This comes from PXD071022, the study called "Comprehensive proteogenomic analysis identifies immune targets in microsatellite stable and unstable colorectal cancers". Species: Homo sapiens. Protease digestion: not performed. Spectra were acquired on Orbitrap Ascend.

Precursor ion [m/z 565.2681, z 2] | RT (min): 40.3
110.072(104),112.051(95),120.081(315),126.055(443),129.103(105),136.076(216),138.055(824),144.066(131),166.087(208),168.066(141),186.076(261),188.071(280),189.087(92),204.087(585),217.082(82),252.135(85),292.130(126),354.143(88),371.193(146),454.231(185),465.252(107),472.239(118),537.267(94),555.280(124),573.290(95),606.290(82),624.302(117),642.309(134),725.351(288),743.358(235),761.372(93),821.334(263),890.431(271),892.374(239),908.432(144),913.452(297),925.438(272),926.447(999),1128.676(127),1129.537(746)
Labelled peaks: y2 at 292.13; y7 at 913.45; b2 at 217.08; b3 at 354.14; b8 at 925.44; a2 at 189.09; parent at 1129.54; Imm-H at 110.07
Proposed peptides:
* SEHKLNESW, fairly high
Mods: none; Elemental formula: C49H72N14O17; Calculated monoisotopic mass: 1128.5200 Da; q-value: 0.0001; Species: Homo sapiens; Measured neutral mass: 1128.522 Da